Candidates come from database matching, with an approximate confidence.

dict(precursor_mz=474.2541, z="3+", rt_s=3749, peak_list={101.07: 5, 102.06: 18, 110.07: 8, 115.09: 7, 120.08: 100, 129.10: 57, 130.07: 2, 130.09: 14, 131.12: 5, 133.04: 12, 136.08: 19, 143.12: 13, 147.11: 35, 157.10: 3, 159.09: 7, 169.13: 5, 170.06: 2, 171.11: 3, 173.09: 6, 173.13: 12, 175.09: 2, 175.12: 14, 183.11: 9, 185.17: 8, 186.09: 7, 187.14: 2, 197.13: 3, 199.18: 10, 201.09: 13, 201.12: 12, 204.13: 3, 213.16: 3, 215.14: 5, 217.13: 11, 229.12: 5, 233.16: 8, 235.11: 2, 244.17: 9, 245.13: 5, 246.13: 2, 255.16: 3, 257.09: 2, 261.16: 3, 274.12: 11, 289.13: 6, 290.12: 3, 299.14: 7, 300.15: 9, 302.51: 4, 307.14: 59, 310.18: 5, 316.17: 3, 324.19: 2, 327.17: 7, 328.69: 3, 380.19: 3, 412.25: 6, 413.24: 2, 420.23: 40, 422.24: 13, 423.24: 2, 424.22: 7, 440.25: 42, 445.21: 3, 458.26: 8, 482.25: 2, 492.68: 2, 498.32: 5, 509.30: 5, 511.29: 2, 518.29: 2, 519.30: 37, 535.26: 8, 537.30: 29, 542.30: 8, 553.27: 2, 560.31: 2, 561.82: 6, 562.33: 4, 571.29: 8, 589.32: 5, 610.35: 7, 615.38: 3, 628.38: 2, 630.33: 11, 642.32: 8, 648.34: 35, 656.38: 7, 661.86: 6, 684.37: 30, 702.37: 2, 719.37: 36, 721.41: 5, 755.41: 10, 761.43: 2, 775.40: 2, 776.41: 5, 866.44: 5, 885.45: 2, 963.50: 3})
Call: ESKIPFAEVLC[Carbamidomethyl]K [99%]
PTMs: carbamidomethylation on C11; Chemical formula: C64H105N15O19S; Calculated mass: 1419.7432 Da; Precursor mass error: -1.9 ppm; Bonds covered: 9 of 11; Source protein: Amidophosphoribosyltransferase (100122121, A0A7M7HC93); Position in protein: 381-392; Species: Nasonia vitripennis; Order taken from the database: E1-K3
Annotation:
- 147.11: y1 +K
- 307.14: y2 +C[Carbamidomethyl]
- 420.23: y3 +L
- 519.30: y4 +V
- 648.34: y5 +E
- 719.37: y6 +A
- 866.44: y7 +F
- 963.50: y8 +P
- 482.25: y8++
- 173.09: b3++ +ESK
- 458.26: b4 +I
- 129.10: y1-H2O
- 130.09: y1-NH3
- 289.13: y2-H2O
- 290.12: y2-NH3
- 630.33: y5-H2O
- 327.17: b3-H2O
- 440.25: b4-H2O
- 537.30: b5-H2O
- 684.37: b6-H2O
- 755.41: b7-H2O
- 102.06: a1
- 185.17: int. VL-CO
- 201.09: int. AE
- 201.12: int. EV-CO
- 213.16: int. VL
- 217.13: int. PF-CO
- 229.12: int. EV
- 245.13: int. PF
- 246.13: int. LC[Carbamidomethyl]-CO
- 274.12: int. LC[Carbamidomethyl]
- 300.15: int. AEV
- 316.17: int. PFA
- 413.24: int. AEVL
- 445.21: int. PFAE
- 120.08: imm(F)
- 133.04: imm(C(cam))

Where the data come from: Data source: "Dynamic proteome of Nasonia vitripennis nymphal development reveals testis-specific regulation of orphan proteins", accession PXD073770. The sample under study is from Nasonia vitripennis. The proteins were cleaved with trypsin. MS used: Q Exactive HF.